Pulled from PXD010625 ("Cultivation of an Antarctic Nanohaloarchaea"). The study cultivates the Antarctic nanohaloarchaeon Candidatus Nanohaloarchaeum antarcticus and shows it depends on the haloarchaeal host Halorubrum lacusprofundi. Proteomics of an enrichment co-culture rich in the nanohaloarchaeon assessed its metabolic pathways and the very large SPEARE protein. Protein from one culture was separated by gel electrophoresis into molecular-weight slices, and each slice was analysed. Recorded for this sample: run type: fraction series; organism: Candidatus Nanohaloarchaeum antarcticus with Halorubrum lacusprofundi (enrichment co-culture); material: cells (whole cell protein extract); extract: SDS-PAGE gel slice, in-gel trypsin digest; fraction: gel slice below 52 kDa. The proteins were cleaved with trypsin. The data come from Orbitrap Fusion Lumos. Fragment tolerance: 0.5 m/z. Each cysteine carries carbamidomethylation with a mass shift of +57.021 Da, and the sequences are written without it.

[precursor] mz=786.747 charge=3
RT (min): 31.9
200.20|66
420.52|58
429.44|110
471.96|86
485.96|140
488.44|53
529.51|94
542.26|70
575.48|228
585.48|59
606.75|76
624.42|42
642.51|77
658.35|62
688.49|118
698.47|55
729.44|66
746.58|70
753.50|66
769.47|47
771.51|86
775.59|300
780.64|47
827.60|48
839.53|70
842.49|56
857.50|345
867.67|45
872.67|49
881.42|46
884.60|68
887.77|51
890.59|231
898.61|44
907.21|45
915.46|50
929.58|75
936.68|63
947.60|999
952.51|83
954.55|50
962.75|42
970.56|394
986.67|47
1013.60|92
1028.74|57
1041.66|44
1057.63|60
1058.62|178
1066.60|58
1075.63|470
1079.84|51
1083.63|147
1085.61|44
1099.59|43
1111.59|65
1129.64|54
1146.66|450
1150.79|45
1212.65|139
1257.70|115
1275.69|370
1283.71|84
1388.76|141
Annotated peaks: 488.44 y4+ | 575.48 y5+ +S | 688.49 y6+ +I | 775.59 y7+ +S | 890.59 y8+ +D | 947.60 y9+ +G | 1075.63 y10+ +Q | 1146.66 y11+ +A | 1275.69 y12+ +E | 1388.76 y13+ +L | 200.20 b2+ +AQ | 729.44 b7+ | 857.50 b8+ +Q | 429.44 b8++ | 970.56 b9+ +I | 485.96 b9++ | 1083.63 b10+ +L | 1212.65 b11+ +E | 1283.71 b12+ +A | 986.67 b19++ | 929.58 y9-H2O+ | 1057.63 y10-H2O+ | 1058.62 y10-NH3+ | 1129.64 y11-NH3+ | 1257.70 y12-H2O+ | 624.42 b6-H2O+ | 839.53 b8-H2O+ | 952.51 b9-H2O+ | 1066.60 b10-NH3+
Putative peptide: AQGEKQSQILEAQGDSISTVLR
Match probability: 0.99
Modifications: none | Chemical formula: C98H168N30O37 | Cleavages seen: 14 of 21 | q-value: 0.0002 | Observed mass: 2357.219 Da